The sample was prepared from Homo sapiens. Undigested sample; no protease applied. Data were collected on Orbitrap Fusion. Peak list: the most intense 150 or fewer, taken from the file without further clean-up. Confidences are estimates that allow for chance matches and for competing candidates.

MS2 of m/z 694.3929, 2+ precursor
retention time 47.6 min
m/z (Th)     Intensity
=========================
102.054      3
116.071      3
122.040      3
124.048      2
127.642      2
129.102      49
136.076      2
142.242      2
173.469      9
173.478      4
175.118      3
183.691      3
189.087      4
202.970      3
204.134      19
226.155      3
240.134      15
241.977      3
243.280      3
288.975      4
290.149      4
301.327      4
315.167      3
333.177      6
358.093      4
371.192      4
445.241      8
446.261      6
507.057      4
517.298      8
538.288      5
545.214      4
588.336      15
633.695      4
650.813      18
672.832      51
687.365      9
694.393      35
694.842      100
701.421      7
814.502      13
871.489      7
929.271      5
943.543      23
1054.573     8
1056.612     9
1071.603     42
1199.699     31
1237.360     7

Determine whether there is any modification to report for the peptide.
No, none to report.

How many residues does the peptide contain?
13 residues in total.

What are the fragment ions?
immonium E (102.054) | b(2) (189.087) | y(2) (204.134) | y(3)-H2O (315.167) | y(3) (333.177) | internal QEI (371.192) | b(4) (445.241) | y(4) (446.261) | y(5) (517.298) | y(6) (588.336) | b(6) (687.365) | precursor++ (694.393) | y(7) (701.421) | y(8) (814.502) | b(8) (871.489) | y(9) (943.543) | y(10)-NH3 (1054.573) | y(10) (1071.603) | y(11) (1199.699)

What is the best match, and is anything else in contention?
STKQEILAALEKG
Confidence in the match: 99%